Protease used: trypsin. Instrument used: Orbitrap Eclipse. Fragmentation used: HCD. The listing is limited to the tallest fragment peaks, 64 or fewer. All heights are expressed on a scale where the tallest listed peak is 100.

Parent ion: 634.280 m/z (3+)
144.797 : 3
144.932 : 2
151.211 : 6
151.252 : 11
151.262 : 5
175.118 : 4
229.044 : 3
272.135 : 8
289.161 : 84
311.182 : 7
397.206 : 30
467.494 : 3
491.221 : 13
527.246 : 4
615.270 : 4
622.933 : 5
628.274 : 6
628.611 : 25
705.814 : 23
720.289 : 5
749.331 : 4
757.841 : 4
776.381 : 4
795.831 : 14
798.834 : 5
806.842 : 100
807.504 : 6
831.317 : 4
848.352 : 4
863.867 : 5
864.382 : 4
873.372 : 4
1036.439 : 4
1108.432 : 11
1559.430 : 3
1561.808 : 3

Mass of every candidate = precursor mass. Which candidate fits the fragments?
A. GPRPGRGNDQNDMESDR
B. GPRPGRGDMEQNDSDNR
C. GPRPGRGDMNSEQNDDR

Which one? B, GPRPGRGDMEQNDSDNR. How many b and y ions does each candidate match? 4 for A, 14 for B and 6 for C.

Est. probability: 0.99
Peak identities:
m/z 175.118: y1
m/z 272.135: y2-NH3
m/z 289.161: y2
m/z 311.182: b3
m/z 397.206: b8^2
m/z 491.221: y4
m/z 527.246: b10^2
m/z 615.270: y16^3
m/z 628.274: parent-H2O^3
m/z 628.611: parent-NH3^3
m/z 705.814: b13^2
m/z 720.289: y6
m/z 749.331: b14^2
m/z 776.381: b8-NH3
m/z 795.831: y14^2
m/z 806.842: b15^2
m/z 831.317: y7-NH3
m/z 848.352: y7
m/z 863.867: b16^2
m/z 1108.432: y9